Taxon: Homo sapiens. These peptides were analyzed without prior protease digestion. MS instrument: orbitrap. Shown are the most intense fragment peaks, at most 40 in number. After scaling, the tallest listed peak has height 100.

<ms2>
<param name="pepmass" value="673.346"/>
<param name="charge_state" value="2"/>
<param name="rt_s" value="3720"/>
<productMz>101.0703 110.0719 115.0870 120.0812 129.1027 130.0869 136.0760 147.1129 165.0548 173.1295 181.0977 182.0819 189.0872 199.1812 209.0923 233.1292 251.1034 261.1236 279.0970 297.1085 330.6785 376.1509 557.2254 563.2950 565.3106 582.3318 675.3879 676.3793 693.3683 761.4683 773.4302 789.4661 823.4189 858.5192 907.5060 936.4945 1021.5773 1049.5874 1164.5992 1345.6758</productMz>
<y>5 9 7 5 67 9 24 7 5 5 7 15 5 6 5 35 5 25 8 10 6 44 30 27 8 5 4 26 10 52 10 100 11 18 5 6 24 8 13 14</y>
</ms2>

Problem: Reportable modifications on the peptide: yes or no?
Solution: No, none.

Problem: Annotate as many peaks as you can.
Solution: b6 at 789.4661; a6 at 761.4683; PYD internal at 376.1509; y4 at 557.2254; b4 at 563.2950; b5 at 676.3793; immonium Y at 136.0760; y1 at 182.0819; parent at 1345.6758; b9 at 1164.5992; y2 at 297.1085; y2-H2O at 279.0970; b8 at 1049.5874

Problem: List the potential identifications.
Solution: {"RYKDILPYDY": "99%"}

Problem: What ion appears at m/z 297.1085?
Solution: For m/z 297.1085, the assignment is y2: the last 2 residues (DY), charge 1+.

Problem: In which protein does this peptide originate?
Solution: Tyrosine-protein phosphatase non-receptor type 22 (PTPN22, Q9Y2R2), residues 59 to 68.